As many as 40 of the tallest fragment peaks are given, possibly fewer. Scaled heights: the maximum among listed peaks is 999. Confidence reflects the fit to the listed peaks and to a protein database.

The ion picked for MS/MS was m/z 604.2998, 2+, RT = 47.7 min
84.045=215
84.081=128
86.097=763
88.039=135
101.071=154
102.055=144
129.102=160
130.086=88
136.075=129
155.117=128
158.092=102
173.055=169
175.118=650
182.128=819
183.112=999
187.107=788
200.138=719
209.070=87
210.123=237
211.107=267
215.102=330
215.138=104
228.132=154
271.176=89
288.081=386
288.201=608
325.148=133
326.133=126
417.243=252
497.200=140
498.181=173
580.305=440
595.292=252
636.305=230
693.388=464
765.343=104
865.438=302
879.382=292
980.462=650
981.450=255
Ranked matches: {"QVDGDLYEIR": "very strong, 99%"}
Precursor error: -2.5 ppm
Share of listed intensity explained: 73%
Cleavages seen: 7 of 9
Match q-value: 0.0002
From protein: Uncharacterized protein (NITMOv2_1741, A0A0K2GB14)
Protein positions: 114-123
Species: Nitrospira moscoviensis
Measured neutral mass: 1206.585 Da
Residues whose order the peaks leave open: Q1-V2, G4-D5
Ion assignments:
84.045=215 Imm-E-H2O
84.081=128 ?
86.097=763 Imm-L/I
88.039=135 Imm-D
101.071=154 a1
102.055=144 Imm-E
129.102=160 ?
130.086=88 ?
136.075=129 Imm-Y
155.117=128 ?
158.092=102 y1-NH3
173.055=169 int. DG
175.118=650 y1
182.128=819 ?
183.112=999 ?
187.107=788 int. VD-CO
200.138=719 a2
209.070=87 ?
210.123=237 b2-H2O
211.107=267 b2-NH3
215.102=330 int. VD
215.138=104 ?
228.132=154 b2
271.176=89 y2-NH3
288.081=386 int. DGD
288.201=608 y2
325.148=133 b3-H2O
326.133=126 b3-NH3
417.243=252 y3
497.200=140 b5-H2O
498.181=173 b5-NH3
580.305=440 y4
595.292=252 precursor-H2O++
636.305=230 ?
693.388=464 y5
765.343=104 ?
865.438=302 y7
879.382=292 ?
980.462=650 y8
981.450=255 ?

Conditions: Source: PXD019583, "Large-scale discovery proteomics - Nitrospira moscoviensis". Sample from Nitrospira moscoviensis. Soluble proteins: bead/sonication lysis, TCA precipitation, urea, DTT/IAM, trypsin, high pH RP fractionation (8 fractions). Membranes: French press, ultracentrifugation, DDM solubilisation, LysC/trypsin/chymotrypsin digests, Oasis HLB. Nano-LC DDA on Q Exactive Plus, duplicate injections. The sample: run type: fraction series; strain: M-1; genome: NZ_CP011801.1; material: cells; medium: NOB mineral salts medium with nitrite; setting: membrane bioreactor, steady state; extract: soluble protein fraction, high pH reversed-phase fractionated; fraction: high pH fraction 2. Enzyme used for proteolysis: trypsin.